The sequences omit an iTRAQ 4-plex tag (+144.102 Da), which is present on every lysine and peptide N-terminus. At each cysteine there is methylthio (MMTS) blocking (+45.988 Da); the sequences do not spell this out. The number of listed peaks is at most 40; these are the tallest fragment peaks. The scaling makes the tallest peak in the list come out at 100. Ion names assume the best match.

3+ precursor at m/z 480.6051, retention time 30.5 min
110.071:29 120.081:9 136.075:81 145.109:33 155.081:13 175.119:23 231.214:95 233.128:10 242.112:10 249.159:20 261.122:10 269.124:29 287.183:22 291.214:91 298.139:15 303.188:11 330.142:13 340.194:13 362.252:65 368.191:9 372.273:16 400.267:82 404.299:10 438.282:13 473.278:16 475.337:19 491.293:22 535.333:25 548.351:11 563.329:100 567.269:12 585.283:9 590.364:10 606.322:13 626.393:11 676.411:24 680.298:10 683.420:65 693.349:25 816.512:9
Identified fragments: y(1) = 291.214, y(2) = 362.252, y(3) = 491.293, y(4) = 606.322, y(5) = 693.349, b(2) = 287.183, b(3) = 400.267, b(4) = 563.329, b(5) = 676.411, y(3)-H2O = 473.278, a(3) = 372.273, a(4) = 535.333, Y immonium = 136.075, intact tag = 145.109
Top candidate: AALYLASDEAK [99%]
PTMs: only the fixed ones
Elemental formula: C59[13C]6H106N14[15N]2O20
Precursor mass error: +1.6 ppm
Matched intensity: 56%
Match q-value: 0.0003
Order not fixed by the main ion series: A1-A2

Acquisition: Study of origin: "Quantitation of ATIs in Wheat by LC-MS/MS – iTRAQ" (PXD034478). Species listed for the study: Triticum aestivum and Triticum turgidum subsp. durum. Recorded for this sample: material: wholemeal flour (grain); extract: total extractable protein (50% 1-propanol, Tris-HCl, DTT), tryptic peptides; itraq mix: control cultivar (114, 116) and ATI-silenced line (115, 117). The digest was prepared with trypsin. Instrument: Q Exactive HF.